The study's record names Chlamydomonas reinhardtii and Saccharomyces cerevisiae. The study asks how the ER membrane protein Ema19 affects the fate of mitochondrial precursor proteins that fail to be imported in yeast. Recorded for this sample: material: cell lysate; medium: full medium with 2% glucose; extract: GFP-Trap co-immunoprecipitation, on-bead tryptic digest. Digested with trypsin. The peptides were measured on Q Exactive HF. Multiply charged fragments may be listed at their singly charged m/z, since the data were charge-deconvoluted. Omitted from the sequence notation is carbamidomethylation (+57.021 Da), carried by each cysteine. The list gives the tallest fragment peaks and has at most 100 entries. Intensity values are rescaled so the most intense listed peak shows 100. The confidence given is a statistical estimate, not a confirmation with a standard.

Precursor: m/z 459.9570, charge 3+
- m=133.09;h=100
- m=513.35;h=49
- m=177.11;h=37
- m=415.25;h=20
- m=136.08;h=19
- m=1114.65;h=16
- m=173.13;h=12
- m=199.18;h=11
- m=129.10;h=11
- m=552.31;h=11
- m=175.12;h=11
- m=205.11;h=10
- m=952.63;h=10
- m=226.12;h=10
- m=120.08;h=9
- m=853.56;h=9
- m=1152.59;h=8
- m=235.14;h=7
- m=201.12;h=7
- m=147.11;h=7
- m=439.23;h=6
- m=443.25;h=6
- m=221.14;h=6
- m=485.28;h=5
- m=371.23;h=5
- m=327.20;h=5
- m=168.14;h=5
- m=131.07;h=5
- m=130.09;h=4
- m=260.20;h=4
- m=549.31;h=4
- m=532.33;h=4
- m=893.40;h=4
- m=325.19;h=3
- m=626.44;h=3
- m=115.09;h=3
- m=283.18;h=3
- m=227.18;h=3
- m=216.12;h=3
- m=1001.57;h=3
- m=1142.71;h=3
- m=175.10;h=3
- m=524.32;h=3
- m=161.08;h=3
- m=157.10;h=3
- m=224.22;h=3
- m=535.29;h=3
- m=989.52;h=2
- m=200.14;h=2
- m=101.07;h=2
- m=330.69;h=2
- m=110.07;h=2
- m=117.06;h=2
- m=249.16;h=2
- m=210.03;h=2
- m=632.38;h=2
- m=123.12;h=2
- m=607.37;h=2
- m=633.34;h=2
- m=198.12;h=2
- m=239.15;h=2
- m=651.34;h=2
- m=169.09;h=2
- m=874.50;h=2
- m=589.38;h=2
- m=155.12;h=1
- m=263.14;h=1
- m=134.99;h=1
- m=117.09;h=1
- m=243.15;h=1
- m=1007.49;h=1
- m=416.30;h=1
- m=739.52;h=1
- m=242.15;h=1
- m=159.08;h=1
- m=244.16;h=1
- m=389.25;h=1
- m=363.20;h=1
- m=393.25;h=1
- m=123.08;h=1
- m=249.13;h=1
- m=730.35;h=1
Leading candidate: LSPQVNLLPIKR (very high)
Modified residues: none; Elemental formula: C63H112N18O16; Share of listed intensity explained: 25%; Bonds covered: 8 of 11; From protein: Origin recognition complex subunit 4 (ORC4, P54791); Location: 8-19; Precursor neutral mass: 1376.849 Da; Stretches of unproven order: L1-S2, P3-Q4, I10-K11
Assignments:
ion	m/z
imm Q	101.07
a2	173.13
y1	175.12
y3-NH3²⁺	200.14
b2	201.12
int PQV	325.19
int VNL	327.20
y10³⁺	393.25
y3	416.30
y4	513.35
y9-NH3²⁺	532.33
int PQVNL	552.31
y10²⁺	589.38
y5	626.44
y6	739.52
y7	853.56
y8	952.63